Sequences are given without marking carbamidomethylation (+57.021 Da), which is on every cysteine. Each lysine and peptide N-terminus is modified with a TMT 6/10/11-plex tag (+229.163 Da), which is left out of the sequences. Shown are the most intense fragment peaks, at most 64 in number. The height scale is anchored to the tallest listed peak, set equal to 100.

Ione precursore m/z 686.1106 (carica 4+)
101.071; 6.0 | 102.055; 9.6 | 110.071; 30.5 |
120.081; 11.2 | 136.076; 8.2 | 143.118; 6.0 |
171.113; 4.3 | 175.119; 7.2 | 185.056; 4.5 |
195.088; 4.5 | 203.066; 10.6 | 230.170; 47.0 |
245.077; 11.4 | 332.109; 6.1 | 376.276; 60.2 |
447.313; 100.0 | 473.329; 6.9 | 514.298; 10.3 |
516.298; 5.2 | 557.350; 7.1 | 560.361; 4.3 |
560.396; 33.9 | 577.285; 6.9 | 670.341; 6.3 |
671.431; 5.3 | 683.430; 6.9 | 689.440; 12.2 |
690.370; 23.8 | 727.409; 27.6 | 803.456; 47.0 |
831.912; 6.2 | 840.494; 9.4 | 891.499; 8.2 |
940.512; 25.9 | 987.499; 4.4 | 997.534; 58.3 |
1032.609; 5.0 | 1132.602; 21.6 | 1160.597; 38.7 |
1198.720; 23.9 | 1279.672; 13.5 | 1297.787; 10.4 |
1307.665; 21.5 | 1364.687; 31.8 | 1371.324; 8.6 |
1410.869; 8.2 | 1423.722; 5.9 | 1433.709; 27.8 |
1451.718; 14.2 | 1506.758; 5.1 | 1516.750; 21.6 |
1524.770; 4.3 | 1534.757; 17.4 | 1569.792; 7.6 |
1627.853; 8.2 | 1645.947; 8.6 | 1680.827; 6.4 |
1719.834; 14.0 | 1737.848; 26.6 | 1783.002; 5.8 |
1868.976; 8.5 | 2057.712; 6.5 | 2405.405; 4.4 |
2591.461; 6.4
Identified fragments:
ion	m/z
y1	376.276
y2	447.313
y3	560.396
y4	689.440
y6	891.499
b3	577.285
b4	690.370
b5	803.456
b6	940.512
b7	997.534
b8	1160.597
b9	1307.665
b10	1364.687
b11	1451.718
b13	1680.827
b14	1737.848
y4-H2O	671.431
b11-H2O	1433.709
b12-H2O	1534.757
b13-H2O^2+	831.912
b14-H2O	1719.834
a8	1132.602
a9	1279.672
a11	1423.722
int GL-CO	143.118
int GL	171.113
int SD-H2O	185.056
int HG	195.088
int SD	203.066
int DE	245.077
int SDE	332.109
immonium Q	101.071
immonium E	102.055
immonium H	110.071
immonium F	120.081
immonium Y	136.076
intact tag	230.170
Top hit: DMTLIHGYFGSTQGLSDELAK [0.99]
Calculated monoisotopic mass: 2740.4148 Da; Share of listed intensity explained: 77%; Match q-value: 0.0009; Taxon: Homo sapiens; Measured neutral mass: 2740.413 Da

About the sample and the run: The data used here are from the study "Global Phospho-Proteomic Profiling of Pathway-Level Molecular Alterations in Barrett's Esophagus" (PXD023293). The analysed material came from Homo sapiens. Sample details: material: esophageal biopsy; multiplexed: Barrett's esophagus, paired adjacent normal and non-Barrett's control biopsies. Protein digestion was performed with trypsin. Which instrument? Q Exactive HF-X. The software merged each recognised isotope cluster into one peak at charge 1.